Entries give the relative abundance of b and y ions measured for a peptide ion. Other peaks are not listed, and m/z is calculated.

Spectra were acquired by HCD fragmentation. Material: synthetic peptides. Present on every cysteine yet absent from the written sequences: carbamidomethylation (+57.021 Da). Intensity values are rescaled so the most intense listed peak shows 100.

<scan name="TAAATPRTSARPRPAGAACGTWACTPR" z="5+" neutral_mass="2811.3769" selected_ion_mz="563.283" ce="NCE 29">
<x>136.589 173.092 175.119 187.113 244.129 267.129 272.172 302.647 373.219 395.687 446.211 474.721 502.615 533.250 568.980 604.287 622.323 641.331 675.013 737.040 760.719 790.366 891.414 948.436</x>
<I>1.0 32.1 3.7 0.8 2.4 8.0 11.6 5.8 17.9 11.6 0.9 1.3 0.8 69.5 8.5 73.0 12.7 44.3 100.0 17.6 8.4 21.6 2.0 1.7</I>
<ann>"y2(2+)" "b2" "y1" "y3(2+)" "b3" "y4(2+)" "y2" "y5(2+)" "y3" "y6(2+)" "y7(2+)" "y8(2+)" "b15(3+)" "y4" "b18(3+)" "y5" "b19(3+)" "b20(3+)" "b21(3+)" "b22(3+)" "b23(3+)" "y6" "y7" "y8"</ann>
</scan>

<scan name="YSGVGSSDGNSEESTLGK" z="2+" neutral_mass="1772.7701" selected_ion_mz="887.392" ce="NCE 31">
<x>147.113 204.134 251.103 308.124 317.218 407.193 418.266 464.214 505.298 551.246 612.273 634.341 638.278 655.789 684.300 733.834 762.345 763.383 805.861 850.415 964.458 1021.480 1136.507 1223.539 1310.571 1367.592 1466.661 1523.682 1610.714</x>
<I>10.9 60.1 32.0 63.7 23.6 19.5 23.1 5.6 41.7 3.7 2.5 23.5 2.7 2.5 7.0 6.2 11.1 16.2 4.5 27.6 11.2 46.2 29.6 40.5 31.6 100.0 4.0 8.2 3.1</I>
<ann>"y1" "y2" "b2" "b3" "y3" "b4" "y4" "b5" "y5" "b6" "y12(2+)" "y6" "b7" "y13(2+)" "y14(2+)" "y15(2+)" "y16(2+)" "y7" "y17(2+)" "y8" "y9" "y10" "y11" "y12" "y13" "y14" "y15" "y16" "y17"</ann>
</scan>

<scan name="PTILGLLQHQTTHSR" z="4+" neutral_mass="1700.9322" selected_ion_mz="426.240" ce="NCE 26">
<x>175.119 199.108 200.109 250.632 262.151 289.479 312.192 332.165 365.186 369.860 399.210 407.555 425.276 426.562 433.715 464.257 482.297 487.295 497.744 500.258 501.951 535.634 554.286 595.381 601.305 610.828 639.339 695.881 708.465 729.364 752.423 866.423 994.481</x>
<I>2.4 17.5 6.3 1.0 10.0 8.1 7.8 2.1 4.6 12.6 14.4 4.8 4.9 21.9 48.0 20.4 12.6 1.4 19.8 5.0 12.1 6.4 34.1 17.0 10.0 11.0 83.4 100.0 1.9 10.1 2.0 5.9 1.8</I>
<ann>"y1" "b2" "y3(2+)" "y4(2+)" "y2" "y7(3+)" "b3" "y8(3+)" "y6(2+)" "y9(3+)" "y3" "y10(3+)" "b4" "y11(3+)" "y7(2+)" "y12(3+)" "b5" "b9(2+)" "y8(2+)" "y4" "y13(3+)" "y14(3+)" "y9(2+)" "b6" "y5" "y10(2+)" "y11(2+)" "y12(2+)" "b7" "y6" "y13(2+)" "y7" "y8"</ann>
</scan>

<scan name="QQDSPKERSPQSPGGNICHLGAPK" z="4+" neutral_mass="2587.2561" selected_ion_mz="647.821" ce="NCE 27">
<x>147.113 244.166 257.124 311.687 372.151 372.224 391.703 448.245 459.183 485.308 505.266 533.777 565.268 592.637 602.962 610.814 622.367 641.313 654.330 701.992 710.701 739.711 758.694 766.886 778.054 782.373 782.398 790.377 814.724 820.740 847.398 903.940 983.955 1017.021</x>
<I>5.2 33.2 10.7 10.6 4.1 21.8 15.2 11.0 3.2 20.5 5.7 3.7 6.2 7.3 8.1 21.3 34.1 5.2 10.6 19.6 28.9 27.6 7.4 5.4 68.3 100.0 100.0 6.4 6.6 15.0 43.2 18.8 8.2 3.9</I>
<ann>"y1" "y2" "b2" "y6(2+)" "b3" "y4" "y7(2+)" "y8(2+)" "b4" "y5" "y9(2+)" "y10(2+)" "b16(3+)" "y17(3+)" "b17(3+)" "y12(2+)" "y6" "b11(2+)" "y13(2+)" "b19(3+)" "y20(3+)" "y21(3+)" "b21(3+)" "y15(2+)" "y22(3+)" "b22(3+)" "y7" "b15(2+)" "b23(3+)" "y23(3+)" "b16(2+)" "b17(2+)" "b18(2+)" "y19(2+)"</ann>
</scan>

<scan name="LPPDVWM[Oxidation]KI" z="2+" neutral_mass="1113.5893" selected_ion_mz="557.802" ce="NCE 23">
<x>132.102 211.144 260.197 407.232 423.224 452.733 501.260 522.292 593.312 692.380 807.407 855.407 904.460 1001.512</x>
<I>1.9 30.8 2.4 1.0 1.4 11.7 100.0 1.7 2.1 2.8 1.4 4.1 80.0 3.4</I>
<ann>"y1" "b2" "y2" "y3" "b4" "y7(2+)" "y8(2+)" "b5" "y4" "y5" "y6" "b7" "y7" "y8"</ann>
</scan>

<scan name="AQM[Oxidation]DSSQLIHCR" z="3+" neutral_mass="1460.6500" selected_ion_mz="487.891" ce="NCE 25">
<x>175.119 200.103 236.608 293.150 335.150 347.138 349.692 413.721 457.237 462.165 472.209 500.753 549.197 558.267 564.261 585.293 631.784 636.229 695.814 698.377 764.288 826.435 877.372 913.467 1000.499 1115.526</x>
<I>1.0 24.0 1.9 2.3 4.1 2.3 1.5 1.0 3.5 0.9 17.8 10.2 0.8 24.6 0.2 8.7 100.0 0.6 1.4 4.7 1.8 1.1 1.4 1.1 0.8 0.3</I>
<ann>"y1" "b2" "y3(2+)" "y4(2+)" "y2" "b3" "y5(2+)" "y6(2+)" "y7(2+)" "b4" "y3" "y8(2+)" "b5" "y9(2+)" "b10(2+)" "y4" "y10(2+)" "b6" "y11(2+)" "y5" "b7" "y6" "b8" "y7" "y8" "y9"</ann>
</scan>

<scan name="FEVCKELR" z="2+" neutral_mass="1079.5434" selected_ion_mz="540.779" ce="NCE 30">
<x>175.119 277.118 288.203 353.189 376.187 402.723 417.246 467.245 536.217 545.341 664.312 705.371 793.355 804.440 906.439 933.482</x>
<I>10.6 85.7 36.3 22.6 9.7 68.5 16.9 31.8 2.3 32.5 1.9 84.0 10.2 100.0 1.5 16.7</I>
<ann>"y1" "b2" "y2" "y5(2+)" "b3" "y6(2+)" "y3" "y7(2+)" "b4" "y4" "b5" "y5" "b6" "y6" "b7" "y7"</ann>
</scan>

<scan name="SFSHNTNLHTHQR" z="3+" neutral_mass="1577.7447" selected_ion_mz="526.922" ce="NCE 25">
<x>235.108 339.675 396.217 519.741 541.284 560.784 570.265 629.313 672.829 678.343 901.416</x>
<I>20.0 5.4 4.8 19.5 28.8 27.4 4.8 29.8 100.0 7.3 8.2</I>
<ann>"b2" "y5(2+)" "y6(2+)" "b9(2+)" "y4" "y9(2+)" "b10(2+)" "y10(2+)" "y11(2+)" "y5" "b8"</ann>
</scan>

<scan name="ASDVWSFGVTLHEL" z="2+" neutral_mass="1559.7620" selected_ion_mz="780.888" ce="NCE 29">
<x>159.076 274.103 373.172 398.203 511.287 559.251 594.806 612.335 644.340 646.283 711.404 768.425 793.352 850.373 915.493 949.441 1002.525 1188.605 1287.673 1402.700</x>
<I>6.5 98.5 45.9 49.8 13.7 25.5 3.2 37.7 2.2 12.3 8.0 54.6 2.5 3.3 47.4 1.8 100.0 97.1 5.7 4.5</I>
<ann>"b2" "b3" "b4" "y3" "y4" "b5" "y10(2+)" "y5" "y11(2+)" "b6" "y6" "y7" "b7" "b8" "y8" "b9" "y9" "y10" "y11" "y12"</ann>
</scan>

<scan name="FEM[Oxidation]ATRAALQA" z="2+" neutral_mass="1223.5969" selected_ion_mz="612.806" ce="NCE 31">
<x>218.114 277.118 376.673 412.192 424.154 447.711 504.253 629.373 730.421 801.458 823.377 894.414 948.493 1007.498</x>
<I>31.2 50.4 8.7 27.1 18.8 39.3 6.7 7.3 26.8 63.1 10.5 82.0 53.7 100.0</I>
<ann>"y2" "b2" "b6(2+)" "b7(2+)" "b3" "b8(2+)" "b9(2+)" "y6" "y7" "y8" "b7" "b8" "y9" "b9"</ann>
</scan>

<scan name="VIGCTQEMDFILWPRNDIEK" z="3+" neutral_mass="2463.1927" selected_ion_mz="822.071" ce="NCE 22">
<x>147.113 213.160 270.181 430.212 529.275 659.318 715.893 773.407 774.410 838.927 871.463 903.448 967.477 1018.001 1095.030 1098.017 1126.527</x>
<I>2.5 33.1 4.4 6.7 4.0 2.3 5.9 3.9 3.5 7.1 3.8 12.2 12.8 24.2 14.7 5.4 100.0</I>
<ann>"y1" "b2" "b3" "b4" "y8(2+)" "b6" "y11(2+)" "y12(2+)" "y6" "y13(2+)" "y7" "y14(2+)" "y15(2+)" "y16(2+)" "b18(2+)" "y17(2+)" "y18(2+)"</ann>
</scan>